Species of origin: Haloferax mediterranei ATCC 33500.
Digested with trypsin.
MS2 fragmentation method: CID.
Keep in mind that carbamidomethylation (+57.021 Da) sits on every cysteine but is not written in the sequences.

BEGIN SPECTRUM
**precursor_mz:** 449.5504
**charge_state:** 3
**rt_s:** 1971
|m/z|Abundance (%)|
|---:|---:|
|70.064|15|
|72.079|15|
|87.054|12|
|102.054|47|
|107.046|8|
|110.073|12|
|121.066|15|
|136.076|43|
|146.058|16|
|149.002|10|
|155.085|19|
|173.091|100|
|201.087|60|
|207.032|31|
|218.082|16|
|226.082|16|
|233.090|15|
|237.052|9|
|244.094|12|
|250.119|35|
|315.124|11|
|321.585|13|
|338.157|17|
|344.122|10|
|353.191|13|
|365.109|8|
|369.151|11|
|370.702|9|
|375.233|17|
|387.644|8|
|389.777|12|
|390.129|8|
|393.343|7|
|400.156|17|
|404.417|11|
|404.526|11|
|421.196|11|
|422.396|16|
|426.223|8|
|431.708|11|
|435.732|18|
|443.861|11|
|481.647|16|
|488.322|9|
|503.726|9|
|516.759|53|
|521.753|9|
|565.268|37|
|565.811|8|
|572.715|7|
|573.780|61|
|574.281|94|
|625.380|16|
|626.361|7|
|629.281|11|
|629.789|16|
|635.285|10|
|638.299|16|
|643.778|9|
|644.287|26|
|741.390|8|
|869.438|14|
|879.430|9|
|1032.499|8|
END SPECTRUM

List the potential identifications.
* AENYEDHLTVR (0.99)

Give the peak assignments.
immonium V = 72.079, immonium N = 87.054, immonium E = 102.054, immonium H = 110.073, immonium Y = 136.076, a2 = 173.091, b2 = 201.087, internal EN-H2O = 226.082, internal EN = 244.094, b3 = 315.124, y6^2+ = 370.702, y3 = 375.233, y7-H2O^2+ = 426.223, y4 = 488.322, y8^2+ = 516.759, y9-NH3^2+ = 565.268, y9^2+ = 573.780, y5 = 625.380, y10-NH3^2+ = 629.789, y10^2+ = 638.299, y7 = 869.438, y8 = 1032.499